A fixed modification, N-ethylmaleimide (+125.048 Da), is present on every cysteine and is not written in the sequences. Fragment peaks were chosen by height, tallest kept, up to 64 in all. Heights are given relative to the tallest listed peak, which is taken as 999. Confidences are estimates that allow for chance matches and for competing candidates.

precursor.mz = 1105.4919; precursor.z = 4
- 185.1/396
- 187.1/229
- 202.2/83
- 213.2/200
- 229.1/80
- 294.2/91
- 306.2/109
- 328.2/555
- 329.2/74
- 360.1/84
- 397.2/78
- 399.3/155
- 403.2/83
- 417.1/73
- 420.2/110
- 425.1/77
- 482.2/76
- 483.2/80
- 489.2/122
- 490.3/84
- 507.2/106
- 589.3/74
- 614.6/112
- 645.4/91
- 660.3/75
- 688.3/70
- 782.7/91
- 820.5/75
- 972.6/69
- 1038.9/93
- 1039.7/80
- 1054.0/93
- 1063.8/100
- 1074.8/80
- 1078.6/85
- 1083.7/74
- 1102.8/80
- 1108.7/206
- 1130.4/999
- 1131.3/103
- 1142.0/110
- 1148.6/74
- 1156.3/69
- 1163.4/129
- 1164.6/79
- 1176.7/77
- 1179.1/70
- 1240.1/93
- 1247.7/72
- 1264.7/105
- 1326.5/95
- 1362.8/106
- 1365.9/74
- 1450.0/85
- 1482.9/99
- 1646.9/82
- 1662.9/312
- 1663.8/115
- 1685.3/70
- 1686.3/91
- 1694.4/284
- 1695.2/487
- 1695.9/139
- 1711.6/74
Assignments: 185.1 = a2, 213.2 = b2, 294.2 = y2, 328.2 = b3, 399.3 = a4, 425.1 = y3, 482.2 = y4, 645.4 = y5, 1148.6 = y9, 1156.3 = y18^2, 1264.7 = y31^3, 1450.0 = y23^2, 1685.3 = y27-18^2, 1694.4 = y27^2
Likeliest peptide: VLDVSNSFAVPFDEDDKDDSVWFLDHDYLENM[Oxidation]YGMFK
ID confidence: 90%
Other candidates: none close
Mods: oxidation on M32 | Molecular formula: C200H280N44O66S2 | Calculated mass: 4417.9348 Da | Explained intensity: 27%

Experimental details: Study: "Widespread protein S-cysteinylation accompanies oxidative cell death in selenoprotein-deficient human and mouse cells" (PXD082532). The study's record names Homo sapiens and Mus musculus. Cleaved with trypsin. The measurements used Orbitrap Fusion Lumos as the mass spectrometer and HCD for fragmentation. Low-resolution MS/MS; allow 0.5 m/z on fragment masses.